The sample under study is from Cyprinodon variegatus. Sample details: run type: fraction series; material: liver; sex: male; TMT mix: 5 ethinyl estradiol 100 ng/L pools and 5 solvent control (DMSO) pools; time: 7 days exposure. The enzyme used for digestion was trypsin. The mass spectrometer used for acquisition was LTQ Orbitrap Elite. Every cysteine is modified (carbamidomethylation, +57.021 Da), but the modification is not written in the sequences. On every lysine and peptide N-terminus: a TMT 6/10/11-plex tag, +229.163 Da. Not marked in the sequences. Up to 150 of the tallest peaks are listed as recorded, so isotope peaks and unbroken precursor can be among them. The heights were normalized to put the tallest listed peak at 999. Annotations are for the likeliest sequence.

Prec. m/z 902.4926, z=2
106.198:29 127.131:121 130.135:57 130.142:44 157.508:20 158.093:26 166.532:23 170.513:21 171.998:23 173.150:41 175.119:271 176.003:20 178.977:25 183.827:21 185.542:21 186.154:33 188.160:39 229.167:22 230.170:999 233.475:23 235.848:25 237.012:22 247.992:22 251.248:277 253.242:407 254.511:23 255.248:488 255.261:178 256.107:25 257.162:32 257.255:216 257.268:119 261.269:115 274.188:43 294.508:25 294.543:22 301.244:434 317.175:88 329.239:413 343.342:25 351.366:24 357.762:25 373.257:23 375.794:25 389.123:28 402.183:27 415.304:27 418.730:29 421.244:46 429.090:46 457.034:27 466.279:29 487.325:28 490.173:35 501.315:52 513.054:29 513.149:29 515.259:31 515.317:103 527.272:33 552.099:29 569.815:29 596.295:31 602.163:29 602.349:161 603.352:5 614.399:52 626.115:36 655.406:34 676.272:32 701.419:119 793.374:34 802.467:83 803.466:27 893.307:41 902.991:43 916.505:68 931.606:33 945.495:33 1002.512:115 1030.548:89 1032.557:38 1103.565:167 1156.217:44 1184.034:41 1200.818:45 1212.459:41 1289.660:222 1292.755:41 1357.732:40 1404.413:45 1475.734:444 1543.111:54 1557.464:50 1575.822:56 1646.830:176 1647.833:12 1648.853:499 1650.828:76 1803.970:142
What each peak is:
175.119 → y1
274.188 → y2
373.257 → y3
501.315 → y4
614.399 → y5
945.495 → y8
1002.512 → y9
1103.565 → y10
1289.660 → y12
1475.734 → y13
329.239 → b1
515.317 → b2
602.349 → b3
701.419 → b4
802.467 → b5
916.505 → b7
1030.548 → b8
158.093 → y1-NH3
257.162 → y2-NH3
301.244 → a1
487.325 → a2
1803.970 → precursor
389.123 → internal GGNC
402.183 → internal CIQ
230.170 → whole tag
127.131 → reporter ion
130.135 → reporter ion
130.142 → reporter ion
603.352 → b3 iso1
803.466 → b5 iso1
Peptide: VWSVTGGNCIQVVR
Probability correct: 0.99
Mods: only the fixed ones
Molecular formula: C76[13C]4H131N22[15N]O22S
Calculated monoisotopic mass: 1802.9664 Da
Error: +2.3 ppm
Bonds covered: 13 of 13
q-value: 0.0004
Protein match: Pre-mRNA-processing factor 19 (A0A3Q2CVW4)
Residues the ladder does not order: none